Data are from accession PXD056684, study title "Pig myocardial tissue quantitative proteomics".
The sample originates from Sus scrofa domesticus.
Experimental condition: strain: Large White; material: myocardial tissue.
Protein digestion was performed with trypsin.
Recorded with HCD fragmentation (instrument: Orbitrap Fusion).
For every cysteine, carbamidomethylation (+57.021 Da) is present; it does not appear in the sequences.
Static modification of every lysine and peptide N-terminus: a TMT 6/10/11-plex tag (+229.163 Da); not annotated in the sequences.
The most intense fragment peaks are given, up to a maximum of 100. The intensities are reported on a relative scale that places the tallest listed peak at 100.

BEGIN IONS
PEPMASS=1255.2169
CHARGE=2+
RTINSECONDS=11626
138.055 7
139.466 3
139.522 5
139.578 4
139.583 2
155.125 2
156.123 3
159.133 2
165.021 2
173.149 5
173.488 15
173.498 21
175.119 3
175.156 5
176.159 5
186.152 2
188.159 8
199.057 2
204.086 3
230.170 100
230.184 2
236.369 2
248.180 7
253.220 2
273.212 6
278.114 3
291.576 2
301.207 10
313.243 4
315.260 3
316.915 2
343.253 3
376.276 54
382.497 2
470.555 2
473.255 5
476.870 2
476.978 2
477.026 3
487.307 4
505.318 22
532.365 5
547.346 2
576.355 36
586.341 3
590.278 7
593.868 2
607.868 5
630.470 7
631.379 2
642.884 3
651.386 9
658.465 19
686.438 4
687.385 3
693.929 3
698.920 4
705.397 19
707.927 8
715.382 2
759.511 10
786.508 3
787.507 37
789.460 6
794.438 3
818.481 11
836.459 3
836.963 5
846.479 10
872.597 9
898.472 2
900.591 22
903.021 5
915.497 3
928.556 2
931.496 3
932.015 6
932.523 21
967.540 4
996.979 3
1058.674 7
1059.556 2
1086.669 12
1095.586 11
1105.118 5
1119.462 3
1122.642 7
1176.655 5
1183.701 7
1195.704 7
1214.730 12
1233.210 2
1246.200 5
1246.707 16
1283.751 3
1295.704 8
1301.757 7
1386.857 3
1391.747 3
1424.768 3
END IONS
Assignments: y1+ +K = 376.276, y2+ +E = 505.318, y3+ +A = 576.355, y4+ +E = 705.397, y5+ +L = 818.481, y6+ +N = 932.523, y7+ +Y = 1095.586, y9+ +SI = 1295.704, y14++ = 1105.118, b1+ +A = 301.207, b2+ +K = 658.465, b3+ +E = 787.507, b4+ +L = 900.591, b5+ +W = 1086.669, b6+ +Q = 1214.730, b7+ +S = 1301.757, b7++ = 651.386, b8++ +I = 707.927, b9++ +Y = 789.460, b10++ +N = 846.479, b11++ +L = 903.021, b12++ +E = 967.540, y2-H2O+ = 487.307, y4-H2O+ = 687.385, y6-NH3+ = 915.497, b7-H2O+ = 1283.751, b8-H2O++ = 698.920, a1+ = 273.212, a2+ = 630.470, a3+ = 759.511, a4+ = 872.597, a5+ = 1058.674, p-NH3++ = 1246.707, internal YN = 278.114, intact tag = 230.170
Best hit: AKELWQSIYNLEAEK
How sure: 99%
Also possible: n/a
Precursor error: -0.2 ppm
Share of listed intensity explained: 67%
Bonds covered: 14 of 14
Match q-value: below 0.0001
Observed mass: 2508.419 Da